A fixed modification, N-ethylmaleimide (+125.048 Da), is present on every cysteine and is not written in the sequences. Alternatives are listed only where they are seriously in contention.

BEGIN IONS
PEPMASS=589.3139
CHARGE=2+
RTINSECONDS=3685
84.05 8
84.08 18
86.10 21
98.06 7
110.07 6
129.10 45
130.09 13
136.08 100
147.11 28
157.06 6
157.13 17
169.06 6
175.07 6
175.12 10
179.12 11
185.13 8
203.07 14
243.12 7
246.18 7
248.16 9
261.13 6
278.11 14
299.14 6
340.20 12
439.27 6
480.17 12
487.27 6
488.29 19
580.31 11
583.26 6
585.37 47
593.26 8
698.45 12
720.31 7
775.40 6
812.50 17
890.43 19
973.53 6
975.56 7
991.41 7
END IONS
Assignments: 84.08 [K-NH3 immonium], 86.10 [L/I immonium], 129.10 [y1-H2O], 130.09 [y1-NH3], 136.08 [Y immonium], 147.11 [y1], 175.07 [a2], 203.07 [b2], 246.18 [y2], 278.11 [int(YN)], 340.20 [int(PNK)], 439.27 [int(PNKV)], 480.17 [b4], 488.29 [y8²⁺], 580.31 [precursor-H2O²⁺], 585.37 [y5], 593.26 [b5], 698.45 [y6], 812.50 [y7], 975.56 [y8]
Leading candidate: SDYNLPNKVK (99%)
PTMs: none | Molecular formula: C52H84N14O17 | Calculated monoisotopic mass: 1176.6139 Da | Precursor error: -0.5 ppm | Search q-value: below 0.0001 | Observed mass: 1176.613 Da | Stretches of unproven order: S1-D2, P6-K8

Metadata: The sample derives from Drosophila melanogaster. The protease here was trypsin. Measured on Q Exactive Plus (HCD).